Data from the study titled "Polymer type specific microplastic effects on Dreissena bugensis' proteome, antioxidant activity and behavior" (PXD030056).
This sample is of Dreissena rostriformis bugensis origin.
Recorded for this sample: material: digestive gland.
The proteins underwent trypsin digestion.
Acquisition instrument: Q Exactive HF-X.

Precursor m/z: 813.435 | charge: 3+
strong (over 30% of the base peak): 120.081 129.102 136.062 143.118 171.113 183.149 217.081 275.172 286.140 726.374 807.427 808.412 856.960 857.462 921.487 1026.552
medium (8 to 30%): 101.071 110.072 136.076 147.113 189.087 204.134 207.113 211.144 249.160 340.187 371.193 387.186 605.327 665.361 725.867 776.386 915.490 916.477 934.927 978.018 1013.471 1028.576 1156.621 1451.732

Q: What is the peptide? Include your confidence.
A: GLDTPIEVGEVRPIEIDTTQAGK (90%)

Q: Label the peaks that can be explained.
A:
147.113,y1
204.134,y2
275.172,y3
605.327,y6
807.427,y15 2+
856.960,y16 2+
921.487,y17 2+
978.018,y18 2+
1026.552,y19 2+
171.113,b2
286.140,b3
387.186,b4
726.374,b7
129.102,y1-H2O
143.118,a2
183.149,int(PI-CO)
189.087,int(DT-CO)
211.144,int(PI)
217.081,int(DT)
340.187,int(PIE)
101.071,immonium Q
857.462,y16 2+ 13C

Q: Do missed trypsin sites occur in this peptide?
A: Missed cleavages: none.

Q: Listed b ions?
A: b2, b3, b4 and b7.

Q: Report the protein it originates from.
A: Uncharacterized protein (DPMN_118122, A0A9D4JN80, Dreissena polymorpha), residues 1444 to 1466.